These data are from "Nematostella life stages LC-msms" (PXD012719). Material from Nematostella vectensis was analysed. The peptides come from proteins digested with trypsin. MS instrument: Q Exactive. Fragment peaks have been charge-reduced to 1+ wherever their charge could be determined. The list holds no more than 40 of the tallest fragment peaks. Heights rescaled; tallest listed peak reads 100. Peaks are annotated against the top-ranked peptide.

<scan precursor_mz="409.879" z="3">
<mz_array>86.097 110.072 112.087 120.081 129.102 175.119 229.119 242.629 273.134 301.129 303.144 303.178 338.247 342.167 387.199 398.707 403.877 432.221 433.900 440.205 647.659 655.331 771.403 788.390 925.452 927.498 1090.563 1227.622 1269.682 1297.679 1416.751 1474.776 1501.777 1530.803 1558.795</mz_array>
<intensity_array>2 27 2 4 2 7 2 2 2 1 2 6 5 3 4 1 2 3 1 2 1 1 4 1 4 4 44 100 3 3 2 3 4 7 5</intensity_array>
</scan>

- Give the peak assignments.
  imm(L/I) 86.097, imm(H) 110.072, imm(R-NH3) 112.087, y1 175.119, b3++ 229.119, a2 273.134, b2 301.129, y2 303.178, b5++ 342.167, b6++ 398.707, prec-H2O+++ 403.877, y3 432.221, b3-NH3 440.205, y6 771.403, b7 925.452, y7 927.498, y8 1090.563, prec 1227.622

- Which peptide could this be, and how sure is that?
  HYRPEIEQR
Reliability: 99%

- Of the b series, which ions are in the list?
  b2, b3, b5, b6 and b7.

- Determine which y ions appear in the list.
  y1, y2, y3, y6, y7 and y8.